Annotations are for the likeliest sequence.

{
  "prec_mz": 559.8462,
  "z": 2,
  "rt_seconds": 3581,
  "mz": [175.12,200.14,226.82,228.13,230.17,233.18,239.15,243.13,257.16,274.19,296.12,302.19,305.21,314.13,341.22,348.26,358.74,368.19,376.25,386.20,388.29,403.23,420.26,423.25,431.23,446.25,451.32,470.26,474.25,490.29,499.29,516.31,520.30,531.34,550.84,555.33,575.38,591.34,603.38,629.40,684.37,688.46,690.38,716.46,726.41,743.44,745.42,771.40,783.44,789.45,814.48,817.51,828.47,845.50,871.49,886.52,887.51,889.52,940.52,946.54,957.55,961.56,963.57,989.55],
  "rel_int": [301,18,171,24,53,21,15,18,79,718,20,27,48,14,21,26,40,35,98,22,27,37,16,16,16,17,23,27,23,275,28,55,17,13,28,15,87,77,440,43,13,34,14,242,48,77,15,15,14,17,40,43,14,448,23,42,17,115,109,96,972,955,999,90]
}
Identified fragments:
ion	m/z
y1	175.12
internal NI-CO	200.14
internal NI	228.13
internal LE	243.13
y2-NH3	257.16
y2	274.19
intact tag	305.21
internal NIL	341.22
a1	348.26
b1	376.25
y3-NH3	386.20
y3	403.23
internal NILE	470.26
b2	490.29
y4-NH3	499.29
y4	516.31
prec-H2O++	550.84
a3	575.38
b3	603.38
y5	629.40
a4	688.46
b4	716.46
y6-NH3	726.41
y6	743.44
a5	817.51
b5-NH3	828.47
b5	845.50
Proposed sequence: (+304.21)-ANILEVR (confidence 99%)
Formula: C43[13C]7H88N12[15N]2O14
Calculated monoisotopic mass: 1117.6780 Da
Precursor error: -0.1 ppm
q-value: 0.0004
Residues the ladder does not order: none

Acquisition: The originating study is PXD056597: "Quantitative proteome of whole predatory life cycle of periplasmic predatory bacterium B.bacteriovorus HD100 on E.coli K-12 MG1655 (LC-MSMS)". Organism: Bdellovibrio bacteriovorus HD100. Recorded for this sample: strain: HD100 and K-12 MG1655; material: cell pellet; genotype: wild type; medium: Ca/HEPES buffer. Digestion of the proteins employed trypsin. The measurements were made on Orbitrap Fusion Lumos.